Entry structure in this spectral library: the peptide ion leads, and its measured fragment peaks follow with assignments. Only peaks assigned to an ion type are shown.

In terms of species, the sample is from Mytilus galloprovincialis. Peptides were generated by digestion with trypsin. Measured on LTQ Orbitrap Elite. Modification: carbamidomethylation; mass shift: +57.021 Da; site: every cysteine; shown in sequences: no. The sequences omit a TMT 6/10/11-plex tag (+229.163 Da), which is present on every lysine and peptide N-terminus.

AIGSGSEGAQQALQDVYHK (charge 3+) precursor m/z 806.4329
m/z 959.498 (100.0) [b9]
m/z 888.462 (84.1) [b8]
m/z 513.334 (76.0) [y2]
m/z 676.398 (59.0) [y3]
m/z 1087.558 (56.7) [b10]
m/z 376.275 (49.7) [y1]
m/z 831.440 (44.8) [b7]
m/z 702.398 (39.4) [b6]
m/z 230.170 (36.5) [whole tag]
m/z 890.492 (34.7) [y5]
m/z 931.503 (34.6) [a9]
m/z 1018.547 (30.8) [y6]
m/z 1131.631 (29.3) [y7]
m/z 615.366 (29.0) [b5]
m/z 775.465 (28.5) [y4]
m/z 1215.623 (25.5) [b11]
m/z 1001.525 (23.3) [y6-NH3]
m/z 1286.647 (20.2) [b12]
m/z 110.071 (18.3) [imm H]
m/z 1202.670 (17.4) [y8]
m/z 301.207 (16.7) [b1]
m/z 414.290 (15.1) [b2]
m/z 257.124 (14.2) [QQ internal]
m/z 101.070 (13.9) [imm Q]
m/z 684.386 (11.6) [b6-H2O]
m/z 200.103 (11.0) [AQ internal]
m/z 558.345 (9.9) [b4]
m/z 244.092 (9.6) [QD internal]
m/z 803.441 (9.0) [a7]
m/z 674.405 (8.7) [a6]
m/z 471.313 (7.8) [b3]
m/z 941.487 (6.6) [b9-H2O]
m/z 1313.701 (6.4) [y9-NH3]
m/z 357.177 (6.1) [LQD internal]
Posterior probability: 0.99

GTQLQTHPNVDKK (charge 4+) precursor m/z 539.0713
m/z 110.071 (100.0) [imm H]
m/z 757.440 (64.8) [b5]
m/z 516.297 (63.4) [b3]
m/z 629.380 (57.8) [b4]
m/z 230.170 (50.6) [whole tag]
m/z 858.487 (38.2) [b6]
m/z 840.480 (22.6) [b6-H2O]
m/z 376.275 (16.8) [y1]
m/z 729.448 (14.2) [a5]
m/z 830.488 (12.9) [a6]
m/z 101.071 (12.2) [imm Q]
m/z 601.388 (10.5) [a4]
m/z 488.303 (9.1) [a3]
m/z 388.238 (8.7) [b2]
Posterior probability: 0.99